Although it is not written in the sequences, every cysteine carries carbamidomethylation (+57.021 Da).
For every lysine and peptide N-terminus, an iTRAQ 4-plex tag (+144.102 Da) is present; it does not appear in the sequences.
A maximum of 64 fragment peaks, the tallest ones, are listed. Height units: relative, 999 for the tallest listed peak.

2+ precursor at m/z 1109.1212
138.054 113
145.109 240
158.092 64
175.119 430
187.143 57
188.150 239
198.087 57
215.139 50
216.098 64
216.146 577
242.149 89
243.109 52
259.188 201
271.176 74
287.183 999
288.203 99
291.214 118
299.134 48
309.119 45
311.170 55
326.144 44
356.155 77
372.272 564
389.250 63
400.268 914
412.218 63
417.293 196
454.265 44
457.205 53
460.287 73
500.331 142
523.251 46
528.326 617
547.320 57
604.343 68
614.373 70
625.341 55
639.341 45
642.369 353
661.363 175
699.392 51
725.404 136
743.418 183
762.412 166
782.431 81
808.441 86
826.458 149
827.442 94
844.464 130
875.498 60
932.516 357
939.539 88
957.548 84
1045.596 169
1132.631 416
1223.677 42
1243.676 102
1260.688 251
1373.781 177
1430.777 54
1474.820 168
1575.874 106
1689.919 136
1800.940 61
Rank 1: AALQNTTLQSLGLTGGSATIR, 99%
Modifications: only the fixed ones | Precursor error: +1.4 ppm | Share of listed intensity explained: 88% | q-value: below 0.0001 | From protein: Tether containing UBX domain for GLUT4 (Aspscr1, Q8VBT9) | Measured neutral mass: 2216.228 Da | Residues the ladder does not order: none
Interpreted peaks:
ion	m/z
y1+	175.12
y2+	288.20
y3+	389.25
y4+	460.29
y5+	547.32
y6+	604.34
y7+	661.36
y8+	762.41
y9+	875.50
y10+	932.52
y11+	1045.60
y12+	1132.63
y13+	1260.69
y14+	1373.78
y15+	1474.82
y16+	1575.87
y17+	1689.92
b1+	216.15
b2+	287.18
b3+	400.27
b4+	528.33
b5+	642.37
b6+	743.42
b7+	844.46
b8+	957.55
y1-NH3+	158.09
y2-NH3+	271.18
y13-NH3+	1243.68
y18-NH3+	1800.94
b5-NH3+	625.34
b6-H2O+	725.40
b7-H2O+	826.46
b7-NH3+	827.44
b8-H2O+	939.54
a1+	188.15
a2+	259.19
a3+	372.27
a4+	500.33
a5+	614.37
internal TL-CO	187.14
internal NT-H2O	198.09
internal TL	215.14
internal NT	216.10
internal LQ	242.15
internal QN	243.11
cleaved tag	145.11

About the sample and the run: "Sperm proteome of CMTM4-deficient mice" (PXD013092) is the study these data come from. The sample was obtained from Mus musculus. Recorded for this sample: material: sperm; itraq mix: Cmtm4 knockout and wild type. Protease used: trypsin. MS/MS acquired on Q Exactive.